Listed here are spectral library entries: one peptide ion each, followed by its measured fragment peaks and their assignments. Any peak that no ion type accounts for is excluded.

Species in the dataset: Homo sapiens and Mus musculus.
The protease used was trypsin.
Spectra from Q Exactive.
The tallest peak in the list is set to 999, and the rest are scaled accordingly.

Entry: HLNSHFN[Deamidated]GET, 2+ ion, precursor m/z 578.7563
84.045	65	imm(E-H2O)
86.097	427	imm(L/I)
87.056	42	imm(N)
102.055	141	y1-H2O
110.072	999	imm(H)
120.066	92	y1
120.081	268	imm(F)
159.076	50	internal GE-CO
173.056	41	internal N[Deamidated]G
187.071	67	internal GE
223.156	336	a2
225.098	46	internal SH
231.098	126	y2-H2O
251.150	375	b2
285.134	36	internal HF
288.119	39	y3-H2O
295.146	181	b5++
302.098	159	internal N[Deamidated]GE
339.140	70	internal NSH
347.182	74	b3-H2O
368.680	85	b6++
403.147	67	y4-H2O
417.185	37	b7-H2O++
421.158	72	y4
426.194	248	b7++
434.212	39	b4-H2O
449.164	75	internal FN[Deamidated]GE
452.227	79	b4
454.705	138	b8++
486.206	46	internal NSHF
519.225	234	b9++
568.227	105	y5
569.751	88	parent-H2O++
571.271	90	b5-H2O
589.284	196	b5
705.277	66	y6
736.349	114	b6
792.305	39	y7
906.352	80	y8
908.391	35	b8
1019.425	74	y9
Confidence: confident

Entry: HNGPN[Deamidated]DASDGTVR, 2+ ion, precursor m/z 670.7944
110.072	999	imm(H)
175.119	181	y1
235.082	140	b2-NH3
252.109	519	b2
309.132	91	b3
432.257	336	y4
516.731	93	y10++
521.209	70	b5
602.259	64	y12++
634.308	66	y6
661.801	231	parent-H2O++
662.280	462	parent-NH3++
705.347	66	y7
820.377	179	y8
909.337	93	b9
935.406	89	y9
1032.453	107	y10
1089.483	394	y11
1203.510	248	y12
Confidence: confident

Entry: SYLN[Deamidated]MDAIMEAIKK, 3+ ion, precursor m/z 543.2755
129.102	130	y1-H2O
130.086	39	y1-NH3
136.075	199	imm(Y)
147.112	77	y1
187.070	11	internal DA
201.123	53	internal LN[Deamidated]-CO
219.079	72	internal N[Deamidated]M-CO
223.107	999	a2
229.117	97	internal LN[Deamidated]
242.185	18	internal IK
245.131	10	internal IM
247.074	65	internal N[Deamidated]M
251.101	176	b2
257.196	17	y2-H2O
261.088	15	internal ME
275.206	89	y2
300.154	21	internal DAI
318.110	41	internal MDA
332.126	49	internal MEA
362.100	70	internal N[Deamidated]MD
364.185	12	b3
388.290	23	y3
392.179	13	internal YLN[Deamidated]
431.194	15	internal MDAI
433.137	61	internal N[Deamidated]MDA
445.211	30	internal AIME
452.268	16	y8++
459.326	52	y4
475.184	25	internal LN[Deamidated]MD
509.782	20	y9++
570.362	11	y5-H2O
575.300	41	y10++
588.369	67	y5
632.815	51	y11++
689.358	58	y12++
701.397	11	y6-H2O
719.409	193	y6
832.493	91	y7
903.529	81	y8
1018.554	101	y9
1149.597	50	y10
1264.626	32	y11
Confidence: confident